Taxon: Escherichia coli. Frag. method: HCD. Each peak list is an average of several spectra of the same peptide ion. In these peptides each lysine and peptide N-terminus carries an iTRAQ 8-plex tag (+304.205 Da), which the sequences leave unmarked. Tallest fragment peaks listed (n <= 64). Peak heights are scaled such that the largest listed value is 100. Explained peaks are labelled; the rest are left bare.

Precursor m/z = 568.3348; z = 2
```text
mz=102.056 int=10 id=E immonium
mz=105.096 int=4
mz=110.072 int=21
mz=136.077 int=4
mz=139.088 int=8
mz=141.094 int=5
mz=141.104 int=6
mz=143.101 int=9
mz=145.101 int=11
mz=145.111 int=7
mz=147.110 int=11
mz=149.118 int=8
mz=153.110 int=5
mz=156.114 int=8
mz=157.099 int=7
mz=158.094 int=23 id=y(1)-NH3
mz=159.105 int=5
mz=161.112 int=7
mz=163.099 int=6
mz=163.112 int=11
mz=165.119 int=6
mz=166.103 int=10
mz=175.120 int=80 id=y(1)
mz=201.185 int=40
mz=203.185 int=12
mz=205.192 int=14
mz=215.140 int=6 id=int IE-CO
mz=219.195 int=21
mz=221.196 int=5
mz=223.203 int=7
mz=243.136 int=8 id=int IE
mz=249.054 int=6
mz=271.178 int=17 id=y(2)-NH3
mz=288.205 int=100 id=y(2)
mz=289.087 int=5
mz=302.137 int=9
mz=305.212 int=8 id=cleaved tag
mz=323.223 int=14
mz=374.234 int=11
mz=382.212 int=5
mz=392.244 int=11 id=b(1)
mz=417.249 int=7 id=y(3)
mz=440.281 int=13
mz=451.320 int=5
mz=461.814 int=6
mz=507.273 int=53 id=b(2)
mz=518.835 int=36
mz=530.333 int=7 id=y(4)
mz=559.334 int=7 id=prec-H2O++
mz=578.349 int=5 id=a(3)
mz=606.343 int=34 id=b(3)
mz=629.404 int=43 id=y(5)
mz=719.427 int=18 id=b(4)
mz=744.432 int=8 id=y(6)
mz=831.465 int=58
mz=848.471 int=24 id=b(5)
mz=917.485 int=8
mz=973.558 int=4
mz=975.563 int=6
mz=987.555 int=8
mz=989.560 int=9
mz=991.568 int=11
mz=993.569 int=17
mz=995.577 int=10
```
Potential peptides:
  SDVIEIR - almost certain
Molecular formula: C42[13C]7H86N13[15N]O16 | Calculated monoisotopic mass: 1134.6551 Da | Protein match: Pyruvate kinase I (pykF, P0AD61) | Position in protein: 198-204